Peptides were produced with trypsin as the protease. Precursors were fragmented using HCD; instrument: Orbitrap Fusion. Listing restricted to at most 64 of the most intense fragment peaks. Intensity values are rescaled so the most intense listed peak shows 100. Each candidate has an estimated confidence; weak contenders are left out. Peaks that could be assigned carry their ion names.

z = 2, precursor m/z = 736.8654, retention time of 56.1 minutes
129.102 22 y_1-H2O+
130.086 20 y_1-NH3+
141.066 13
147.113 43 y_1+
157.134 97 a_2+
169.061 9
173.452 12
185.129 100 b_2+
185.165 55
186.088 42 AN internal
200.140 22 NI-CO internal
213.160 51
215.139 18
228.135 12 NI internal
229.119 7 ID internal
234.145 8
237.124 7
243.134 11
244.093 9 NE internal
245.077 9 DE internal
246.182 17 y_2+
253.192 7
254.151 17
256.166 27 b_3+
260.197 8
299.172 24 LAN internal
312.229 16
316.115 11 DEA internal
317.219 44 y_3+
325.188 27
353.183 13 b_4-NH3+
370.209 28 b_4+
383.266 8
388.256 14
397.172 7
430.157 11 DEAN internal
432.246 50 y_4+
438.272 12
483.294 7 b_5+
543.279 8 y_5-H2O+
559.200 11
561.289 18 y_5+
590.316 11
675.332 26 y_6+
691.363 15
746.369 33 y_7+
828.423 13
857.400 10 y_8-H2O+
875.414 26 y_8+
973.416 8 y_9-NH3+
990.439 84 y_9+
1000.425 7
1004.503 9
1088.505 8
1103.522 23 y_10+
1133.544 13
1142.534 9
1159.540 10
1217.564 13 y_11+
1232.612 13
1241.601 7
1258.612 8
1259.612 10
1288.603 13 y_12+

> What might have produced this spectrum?
ALANIDEANEN[Deamidated]AVK
ID confidence: confident, 99%

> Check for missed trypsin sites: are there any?
Missed cleavages: none.

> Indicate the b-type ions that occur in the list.
b2, b3, b4 and b5.